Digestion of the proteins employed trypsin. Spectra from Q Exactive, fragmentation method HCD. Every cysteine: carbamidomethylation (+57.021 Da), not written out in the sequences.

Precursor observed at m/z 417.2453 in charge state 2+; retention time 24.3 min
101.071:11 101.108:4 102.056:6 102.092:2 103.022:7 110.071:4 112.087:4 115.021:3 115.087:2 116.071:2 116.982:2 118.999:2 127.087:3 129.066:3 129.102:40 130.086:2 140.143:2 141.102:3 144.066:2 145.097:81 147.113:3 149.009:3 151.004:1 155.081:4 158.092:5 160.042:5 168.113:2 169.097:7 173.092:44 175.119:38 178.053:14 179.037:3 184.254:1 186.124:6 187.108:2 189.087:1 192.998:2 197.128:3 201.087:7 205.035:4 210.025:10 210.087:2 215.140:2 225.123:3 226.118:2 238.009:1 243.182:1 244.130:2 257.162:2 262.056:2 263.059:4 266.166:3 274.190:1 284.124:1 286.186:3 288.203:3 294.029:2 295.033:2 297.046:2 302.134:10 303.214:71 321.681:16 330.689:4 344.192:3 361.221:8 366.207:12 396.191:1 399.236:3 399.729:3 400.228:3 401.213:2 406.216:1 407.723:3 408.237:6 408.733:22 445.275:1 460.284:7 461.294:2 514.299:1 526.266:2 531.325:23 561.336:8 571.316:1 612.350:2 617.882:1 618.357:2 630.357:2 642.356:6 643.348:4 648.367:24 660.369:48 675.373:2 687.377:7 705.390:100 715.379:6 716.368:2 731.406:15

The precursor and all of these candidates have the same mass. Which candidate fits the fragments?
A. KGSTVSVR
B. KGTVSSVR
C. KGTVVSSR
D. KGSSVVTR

KGSTVSVR, candidate A. Matched b and y ion counts: 8 for A, 6 for B, 4 for C and 5 for D.

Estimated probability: 99%
Marked peaks:
175.12: y1 +R
274.19: y2 +V
361.22: y3 +S
460.28: y4 +V
561.34: y5 +T
648.37: y6 +S
705.39: y7 +G
186.12: b2 +KG
158.09: y1-NH3
257.16: y2-NH3
344.19: y3-NH3
630.36: y6-H2O
687.38: y7-H2O
168.11: b2-H2O
169.10: b2-NH3
321.68: b7-NH3++
101.11: a1
408.24: precursor-H2O++
408.73: precursor-NH3++
112.09: immonium R-NH3
Further peaks fit a co-eluting peptide: TAEDLRK (2+, m/z 416.73): y1 147.11, b2 173.09, b3 302.13, y2 303.21, y4 531.33, y5 660.37, y6 731.41